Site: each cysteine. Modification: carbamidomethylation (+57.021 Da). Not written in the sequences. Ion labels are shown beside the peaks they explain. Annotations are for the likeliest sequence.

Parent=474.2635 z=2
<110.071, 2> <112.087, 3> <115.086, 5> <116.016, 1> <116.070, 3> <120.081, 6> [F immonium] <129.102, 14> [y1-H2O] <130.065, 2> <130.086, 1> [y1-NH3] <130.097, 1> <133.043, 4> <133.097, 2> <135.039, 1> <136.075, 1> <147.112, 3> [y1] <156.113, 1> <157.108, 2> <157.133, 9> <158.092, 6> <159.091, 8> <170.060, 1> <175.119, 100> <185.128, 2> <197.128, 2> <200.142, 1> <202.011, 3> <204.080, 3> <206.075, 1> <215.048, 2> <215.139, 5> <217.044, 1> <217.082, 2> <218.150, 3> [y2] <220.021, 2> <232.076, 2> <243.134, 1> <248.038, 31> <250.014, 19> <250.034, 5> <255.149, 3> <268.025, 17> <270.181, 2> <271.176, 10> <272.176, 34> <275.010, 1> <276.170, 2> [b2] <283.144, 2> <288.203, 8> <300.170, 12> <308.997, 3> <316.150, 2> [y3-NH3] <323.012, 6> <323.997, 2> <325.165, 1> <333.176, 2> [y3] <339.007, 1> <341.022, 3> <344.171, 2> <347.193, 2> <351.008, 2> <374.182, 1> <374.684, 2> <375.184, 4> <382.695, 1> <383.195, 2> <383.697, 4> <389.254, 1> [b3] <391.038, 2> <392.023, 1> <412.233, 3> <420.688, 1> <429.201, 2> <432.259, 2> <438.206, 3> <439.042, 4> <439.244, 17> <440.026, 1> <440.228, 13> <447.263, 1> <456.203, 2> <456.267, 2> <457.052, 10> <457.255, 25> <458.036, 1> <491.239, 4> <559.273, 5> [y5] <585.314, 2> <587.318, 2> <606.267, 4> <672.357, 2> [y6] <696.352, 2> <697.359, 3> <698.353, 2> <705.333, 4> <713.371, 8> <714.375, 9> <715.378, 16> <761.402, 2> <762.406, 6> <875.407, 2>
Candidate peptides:
* FKLPEN[Deamidated]AK	weak, 50%
* other	weak, 50%
Neutral mass: 946.512 Da

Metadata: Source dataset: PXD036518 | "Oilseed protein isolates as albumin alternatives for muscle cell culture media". The sample: organism: Brassica napus; material: rapeseed protein isolate; extract: alkaline extraction, acid precipitation, soluble at pH 7.2, ultrafiltration 3 kDa. Digest: trypsin. MS2 spectra: HCD, acquired on Orbitrap Exploris 480.